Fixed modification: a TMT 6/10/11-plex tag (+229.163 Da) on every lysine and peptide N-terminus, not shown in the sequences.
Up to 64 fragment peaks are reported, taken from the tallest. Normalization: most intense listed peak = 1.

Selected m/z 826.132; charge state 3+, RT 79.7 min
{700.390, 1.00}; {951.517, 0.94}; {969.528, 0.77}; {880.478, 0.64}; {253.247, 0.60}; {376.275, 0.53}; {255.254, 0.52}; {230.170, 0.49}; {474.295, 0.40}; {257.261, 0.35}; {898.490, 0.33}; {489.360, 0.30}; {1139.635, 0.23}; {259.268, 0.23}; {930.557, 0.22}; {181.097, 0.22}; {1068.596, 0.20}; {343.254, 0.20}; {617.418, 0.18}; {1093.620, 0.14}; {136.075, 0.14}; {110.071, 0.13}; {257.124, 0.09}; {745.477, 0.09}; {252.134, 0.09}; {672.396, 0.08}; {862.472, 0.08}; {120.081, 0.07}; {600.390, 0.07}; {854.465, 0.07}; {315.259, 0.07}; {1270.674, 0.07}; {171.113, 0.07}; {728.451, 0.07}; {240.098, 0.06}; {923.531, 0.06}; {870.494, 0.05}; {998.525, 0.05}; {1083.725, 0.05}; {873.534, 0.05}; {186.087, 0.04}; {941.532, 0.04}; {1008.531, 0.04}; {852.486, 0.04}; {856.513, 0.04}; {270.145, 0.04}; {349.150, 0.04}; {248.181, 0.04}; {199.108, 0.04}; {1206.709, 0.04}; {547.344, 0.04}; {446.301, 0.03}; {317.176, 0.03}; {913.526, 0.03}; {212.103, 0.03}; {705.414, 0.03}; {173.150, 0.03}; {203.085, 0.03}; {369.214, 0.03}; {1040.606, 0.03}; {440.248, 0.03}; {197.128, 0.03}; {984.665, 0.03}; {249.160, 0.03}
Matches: {"LMPEPTAVAMLYGQQQLK": "high, 99%"}
Modified residues: only the fixed ones
Calculated monoisotopic mass: 2475.3635 Da
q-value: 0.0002
Protein match: Heat shock 70 kDa protein 8 (KIW84_065475, A0A9D5A9T4)
Residues: 9-26
Peak assignments: 136.08 (Imm-Y), 171.11 (int AV), 181.10 (int PT-H2O), 186.09 (int GQ), 199.11 (int PT), 203.09 (int AM), 230.17 (whole tag), 252.13 (int PTA-H2O), 257.12 (int QQ), 270.15 (int PTA), 315.26 (a1), 343.25 (b1), 349.15 (int YGQ), 369.21 (int PTAV), 376.28 (y1), 440.25 (int PTAVA), 446.30 (a2), 474.30 (b2), 489.36 (y2), 600.39 (y3-NH3), 617.42 (y3), 672.40 (a4), 700.39 (b4), 728.45 (y4-NH3), 745.48 (y4), 856.51 (y5-NH3), 870.49 (a6), 873.53 (y5), 880.48 (b6-H2O), 898.49 (b6), 913.53 (y6-NH3), 930.56 (y6), 941.53 (a7), 951.52 (b7-H2O), 969.53 (b7), 1040.61 (a8), 1068.60 (b8), 1093.62 (y7), 1139.64 (b9), 1206.71 (y8), 1270.67 (b10)

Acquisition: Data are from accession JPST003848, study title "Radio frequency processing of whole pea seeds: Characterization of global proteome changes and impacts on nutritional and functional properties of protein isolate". Taxonomy: Lathyrus oleraceus subsp. oleraceus. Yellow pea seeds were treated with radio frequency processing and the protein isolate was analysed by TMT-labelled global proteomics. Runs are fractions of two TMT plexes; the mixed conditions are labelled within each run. Sample conditions: material: seed protein isolate. Peptides were generated by digestion with trypsin. Instrument | Q Exactive.